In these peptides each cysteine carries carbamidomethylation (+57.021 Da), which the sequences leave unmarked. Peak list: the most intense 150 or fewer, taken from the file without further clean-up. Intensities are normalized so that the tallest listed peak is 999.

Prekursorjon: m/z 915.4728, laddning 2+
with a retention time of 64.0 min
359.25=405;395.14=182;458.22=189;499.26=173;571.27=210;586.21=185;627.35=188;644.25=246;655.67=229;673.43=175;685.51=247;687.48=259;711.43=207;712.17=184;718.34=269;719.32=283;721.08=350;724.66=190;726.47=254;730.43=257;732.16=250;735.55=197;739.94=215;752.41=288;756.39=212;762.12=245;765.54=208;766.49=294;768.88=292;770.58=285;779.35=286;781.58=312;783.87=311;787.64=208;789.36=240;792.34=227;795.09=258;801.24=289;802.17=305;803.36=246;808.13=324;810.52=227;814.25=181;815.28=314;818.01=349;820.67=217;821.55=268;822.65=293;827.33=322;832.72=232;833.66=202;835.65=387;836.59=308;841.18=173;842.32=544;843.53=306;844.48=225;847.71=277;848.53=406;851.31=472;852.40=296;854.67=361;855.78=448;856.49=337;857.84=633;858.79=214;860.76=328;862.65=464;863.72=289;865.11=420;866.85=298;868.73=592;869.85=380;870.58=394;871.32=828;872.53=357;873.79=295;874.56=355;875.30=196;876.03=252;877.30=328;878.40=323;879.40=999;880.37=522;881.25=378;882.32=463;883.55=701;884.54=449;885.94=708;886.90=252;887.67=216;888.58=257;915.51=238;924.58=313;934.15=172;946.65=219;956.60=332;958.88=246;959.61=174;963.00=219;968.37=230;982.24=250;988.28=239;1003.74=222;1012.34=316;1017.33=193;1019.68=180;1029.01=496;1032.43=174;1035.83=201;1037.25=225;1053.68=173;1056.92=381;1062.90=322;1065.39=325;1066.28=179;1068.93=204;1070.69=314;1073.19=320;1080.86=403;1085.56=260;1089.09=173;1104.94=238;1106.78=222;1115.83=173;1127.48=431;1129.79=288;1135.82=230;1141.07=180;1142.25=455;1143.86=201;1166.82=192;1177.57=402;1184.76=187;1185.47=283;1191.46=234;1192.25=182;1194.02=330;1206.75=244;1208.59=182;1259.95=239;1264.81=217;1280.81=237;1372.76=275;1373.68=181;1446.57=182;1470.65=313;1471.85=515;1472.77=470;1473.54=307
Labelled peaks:
1372.76	y12
1471.85	y13
359.25	b3
458.22	b4
586.21	b5
673.43	b6
1085.56	b10
1373.68	y12 isotope
1472.77	y13 isotope
Proposed peptide: QTEVKSEEGPGWTILR - strong
Modified residues: none
Formula: C80H128N22O27
Bond coverage: 5 of 15
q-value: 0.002
Measured neutral mass: 1828.931 Da
Order not fixed by the main ion series: Q1-E3, E7-P10, G11-R16

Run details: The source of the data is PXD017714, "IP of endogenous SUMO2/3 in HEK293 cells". The sample under study is from Homo sapiens. NEM-treated cells lysed under denaturing conditions, SUMO2/3 immunoprecipitation with peptide elution, TCA precipitation, reduction/alkylation, trypsin digestion, C18 cleanup; label-free nanoLC-MS/MS (60 min C18 gradient) on LTQ Orbitrap Elite, data-dependent acquisition. Sample conditions: strain: HEK293 Flp-In T-REx; material: cells; genotype: tetracycline-inducible BirA*-glucocorticoid receptor (wild type GR); treatment: vehicle (ethanol); time: 2 h; temperature: 37 °C (no heat shock); extract: SUMO2/3 immunoprecipitation. The proteins had been digested by trypsin. Instrument: LTQ Orbitrap Elite (fragmentation by CID). Fragments were measured at unit resolution, so match them within 0.5 m/z.